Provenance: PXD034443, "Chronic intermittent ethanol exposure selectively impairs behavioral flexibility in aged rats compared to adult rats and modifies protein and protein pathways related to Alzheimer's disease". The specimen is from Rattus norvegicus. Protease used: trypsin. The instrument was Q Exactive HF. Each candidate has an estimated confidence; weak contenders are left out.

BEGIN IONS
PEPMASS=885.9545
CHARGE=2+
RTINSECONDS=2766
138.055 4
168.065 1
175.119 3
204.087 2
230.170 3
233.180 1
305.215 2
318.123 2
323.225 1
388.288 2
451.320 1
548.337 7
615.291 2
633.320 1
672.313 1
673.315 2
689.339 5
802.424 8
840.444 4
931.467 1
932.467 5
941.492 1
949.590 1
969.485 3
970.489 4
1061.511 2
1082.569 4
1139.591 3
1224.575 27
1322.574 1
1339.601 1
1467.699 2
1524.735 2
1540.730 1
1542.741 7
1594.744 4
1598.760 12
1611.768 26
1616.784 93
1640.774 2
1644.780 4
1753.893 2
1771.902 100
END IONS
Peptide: [TMTpro]-KDYEEIGPSIC[Carbamidomethyl]R, likely; or K[TMTpro]DYEEIGPSIC[Carbamidomethyl]R, unlikely
These differ only in where the modification sits.
Precursor neutral mass: 1769.894 Da
Peak assignments (first sequence): 175.119 (y1) | 305.215 (cleaved tag) | 318.123 (y2-NH3) | 548.337 (b2) | 615.291 (y5-NH3) | 672.313 (y6-NH3) | 689.339 (y6) | 802.424 (y7) | 840.444 (b4) | 931.467 (y8) | 941.492 (a5) | 969.485 (b5) | 1082.569 (b6) | 1139.591 (b7)